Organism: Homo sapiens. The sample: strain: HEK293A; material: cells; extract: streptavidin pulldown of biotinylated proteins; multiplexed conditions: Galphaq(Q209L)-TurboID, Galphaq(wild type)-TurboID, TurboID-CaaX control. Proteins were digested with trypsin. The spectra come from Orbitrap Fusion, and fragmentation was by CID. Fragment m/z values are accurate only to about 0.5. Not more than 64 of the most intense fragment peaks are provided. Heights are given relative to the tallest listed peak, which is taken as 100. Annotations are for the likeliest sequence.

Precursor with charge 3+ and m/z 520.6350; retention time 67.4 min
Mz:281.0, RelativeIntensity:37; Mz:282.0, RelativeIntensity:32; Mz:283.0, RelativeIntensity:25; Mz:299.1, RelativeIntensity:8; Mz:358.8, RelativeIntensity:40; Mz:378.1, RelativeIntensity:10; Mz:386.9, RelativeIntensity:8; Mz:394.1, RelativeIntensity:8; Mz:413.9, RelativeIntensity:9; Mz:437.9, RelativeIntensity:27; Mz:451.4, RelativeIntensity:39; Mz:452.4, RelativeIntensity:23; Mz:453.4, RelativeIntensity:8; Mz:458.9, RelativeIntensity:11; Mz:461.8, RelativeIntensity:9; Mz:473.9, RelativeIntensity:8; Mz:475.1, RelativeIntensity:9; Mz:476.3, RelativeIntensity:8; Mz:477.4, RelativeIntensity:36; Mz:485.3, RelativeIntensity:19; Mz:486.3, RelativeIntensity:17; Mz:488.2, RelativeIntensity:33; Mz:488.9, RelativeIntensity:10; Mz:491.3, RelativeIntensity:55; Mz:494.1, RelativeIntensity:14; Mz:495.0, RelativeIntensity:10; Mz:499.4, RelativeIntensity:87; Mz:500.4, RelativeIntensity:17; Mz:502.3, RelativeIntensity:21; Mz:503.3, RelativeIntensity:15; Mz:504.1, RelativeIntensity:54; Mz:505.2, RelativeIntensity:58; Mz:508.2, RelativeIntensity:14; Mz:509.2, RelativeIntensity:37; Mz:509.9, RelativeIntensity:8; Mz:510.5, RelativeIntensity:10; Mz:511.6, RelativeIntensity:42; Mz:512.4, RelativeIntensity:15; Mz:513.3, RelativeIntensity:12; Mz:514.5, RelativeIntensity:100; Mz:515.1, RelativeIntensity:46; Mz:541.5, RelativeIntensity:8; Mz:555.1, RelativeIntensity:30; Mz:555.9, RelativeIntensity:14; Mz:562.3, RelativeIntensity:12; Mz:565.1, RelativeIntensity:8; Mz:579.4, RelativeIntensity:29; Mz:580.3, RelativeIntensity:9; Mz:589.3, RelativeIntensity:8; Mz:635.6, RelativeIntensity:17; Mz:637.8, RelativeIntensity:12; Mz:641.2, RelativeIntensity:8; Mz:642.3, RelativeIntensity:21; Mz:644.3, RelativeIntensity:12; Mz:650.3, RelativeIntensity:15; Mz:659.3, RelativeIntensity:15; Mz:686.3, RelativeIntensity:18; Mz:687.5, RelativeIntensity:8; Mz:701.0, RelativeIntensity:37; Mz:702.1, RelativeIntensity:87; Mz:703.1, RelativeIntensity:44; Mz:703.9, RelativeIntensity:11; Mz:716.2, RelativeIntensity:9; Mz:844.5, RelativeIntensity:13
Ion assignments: 451.4 = y1; 579.4 = y2; 358.8 = y3²⁺; 437.9 = y5²⁺; 555.1 = y7²⁺; 686.3 = b3; 844.5 = b5; 491.3 = b6²⁺; 580.3 = y2+i; 687.5 = b3+i
Candidate: [+304.2071]-FPHSAHQK[+304.2071] - 99%
Formula: C59[13C]14H112N16[15N]4O17 | Theoretical neutral mass: 1558.8865 Da | Precursor error: -2.2 ppm | Share of listed intensity explained: 18% | Bond coverage: 5 of 7 | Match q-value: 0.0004 | Source protein: Large ribosomal subunit protein eL14 (RPL14, P50914) | Neutral mass: 1558.883 Da